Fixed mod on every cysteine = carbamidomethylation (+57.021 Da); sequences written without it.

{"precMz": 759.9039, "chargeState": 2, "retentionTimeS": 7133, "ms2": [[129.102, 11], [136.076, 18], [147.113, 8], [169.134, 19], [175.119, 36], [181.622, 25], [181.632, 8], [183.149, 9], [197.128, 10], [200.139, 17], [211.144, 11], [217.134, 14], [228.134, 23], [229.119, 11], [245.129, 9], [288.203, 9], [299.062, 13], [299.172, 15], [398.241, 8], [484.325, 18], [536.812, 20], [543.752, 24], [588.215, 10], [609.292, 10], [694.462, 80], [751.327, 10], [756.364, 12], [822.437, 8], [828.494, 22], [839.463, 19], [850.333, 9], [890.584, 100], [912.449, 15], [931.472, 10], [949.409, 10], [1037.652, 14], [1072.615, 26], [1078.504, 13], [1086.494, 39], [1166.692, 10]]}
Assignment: [Gln->pyro-Glu]-QTFSPFGQILEIR (prob. 0.90)
Mods: cyclisation to pyroglutamate on the N-terminus; Chemical formula: C71H107N17O20; Error: +3.6 ppm; Explained intensity: 15%; Cleavages seen: 4 of 12; Source protein: Cytotoxic granule associated RNA binding protein TIA1 (Tia1, A0A9J7JQN3); Position in protein: 234-246; Protein's organism: Cricetulus griseus; Order taken from the database: Q1-S4, P5-F6, G7-E11
Interpreted peaks: y1 at 175.119; y2 at 288.203; y7 at 828.494; y9 at 1072.615; y9^2+ at 536.812
Looks chimeric with: NLAVEQLALSAEFPVPLPVLR, 3+, precursor 759.44. Ions: b2 at 228.134; b3 at 299.172; b4 at 398.241; y4 at 484.325; y6 at 694.462; b8 at 839.463; y8 at 890.584; y9 at 1037.652; y10 at 1166.692

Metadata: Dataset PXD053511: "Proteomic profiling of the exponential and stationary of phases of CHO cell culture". Taxonomy: Cricetulus griseus. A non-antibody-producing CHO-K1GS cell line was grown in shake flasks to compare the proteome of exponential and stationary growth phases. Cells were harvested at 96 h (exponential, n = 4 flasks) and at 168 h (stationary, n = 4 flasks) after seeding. Conditions of this sample: strain: CHO-K1GS (non-antibody producing); material: cell pellet; medium: CD FortiCHO with 4 mM L-glutamine; treatment: cycloheximide before harvest; dose: 100 µg/ml for 5 min; time: 96 h (exponential phase). The enzyme used for digestion was trypsin. MS instrument: Orbitrap Eclipse | fragmentation: HCD.